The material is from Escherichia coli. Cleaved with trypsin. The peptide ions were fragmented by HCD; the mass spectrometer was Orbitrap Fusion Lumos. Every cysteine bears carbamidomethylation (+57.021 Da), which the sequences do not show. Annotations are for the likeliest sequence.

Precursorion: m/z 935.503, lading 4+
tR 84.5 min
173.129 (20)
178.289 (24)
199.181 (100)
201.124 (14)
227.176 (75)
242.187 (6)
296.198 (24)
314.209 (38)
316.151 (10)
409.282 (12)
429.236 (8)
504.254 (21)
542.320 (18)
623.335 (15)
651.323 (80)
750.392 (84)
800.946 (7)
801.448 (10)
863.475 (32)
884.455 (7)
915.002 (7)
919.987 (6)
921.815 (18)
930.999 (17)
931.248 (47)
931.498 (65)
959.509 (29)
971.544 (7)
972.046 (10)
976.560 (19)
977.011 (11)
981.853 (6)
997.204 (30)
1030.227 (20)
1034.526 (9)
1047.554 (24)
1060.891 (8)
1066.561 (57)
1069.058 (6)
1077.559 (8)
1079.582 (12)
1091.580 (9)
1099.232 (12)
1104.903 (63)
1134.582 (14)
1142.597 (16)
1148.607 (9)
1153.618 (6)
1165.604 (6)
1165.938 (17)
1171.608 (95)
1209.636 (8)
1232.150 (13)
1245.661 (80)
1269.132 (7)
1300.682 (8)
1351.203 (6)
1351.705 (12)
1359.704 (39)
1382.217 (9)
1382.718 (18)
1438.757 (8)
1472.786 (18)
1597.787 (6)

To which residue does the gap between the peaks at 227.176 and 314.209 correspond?
The interval measures 87.033 and matches serine (S), residue mass 87.032.

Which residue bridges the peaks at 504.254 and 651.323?
Here the gap is 147.069, a match for phenylalanine (F) with its residue mass of 147.068.

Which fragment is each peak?
504.254 is y4 | 651.323 is y5 +F | 750.392 is y6 +V | 863.475 is y7 +L | 976.560 is y8 +L | 1091.580 is y9 +D | 1148.607 is y10 +G | 1245.661 is y11 +P | 623.335 is y11²⁺ | 1359.704 is y12 +N | 1472.786 is y13 +L | 800.946 is y14²⁺ +K | 915.002 is y16²⁺ +LD | 971.544 is y17²⁺ +L | 1079.582 is y19²⁺ +TD | 1232.150 is y22²⁺ +GTF | 1300.682 is y23²⁺ +H | 1351.203 is y24²⁺ +T | 1047.554 is y29³⁺ | 1066.561 is y30³⁺ +G | 1104.903 is y31³⁺ +D | 1142.597 is y32³⁺ +L | 1171.608 is y33³⁺ +S | 227.176 is b2 +LL | 314.209 is b3 +S | 542.320 is b5 +LD | 1382.217 is b27²⁺ | 921.815 is b27³⁺ | 1438.757 is b28²⁺ +L | 959.509 is b28³⁺ | 997.204 is b29³⁺ +L | 1030.227 is b30³⁺ +V | 296.198 is b3-H2O | 409.282 is b4-H2O | 199.181 is a2 | 930.999 is precursor-H2O⁴⁺ | 931.248 is precursor-NH3⁴⁺ | 173.129 is int. LS-CO | 201.124 is int. LS | 242.187 is int. KL | 316.151 is int. SLD | 429.236 is int. LSLD | 801.448 is y14²⁺ isotope | 931.498 is precursor-NH3⁴⁺ isotope | 972.046 is y17²⁺ isotope | 1351.705 is y24²⁺ isotope | 1382.718 is b27²⁺ isotope

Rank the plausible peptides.
LLSLDGPTGALTHGTFTDLLDKLNPGDLLVFNNTR
Match confidence: 99%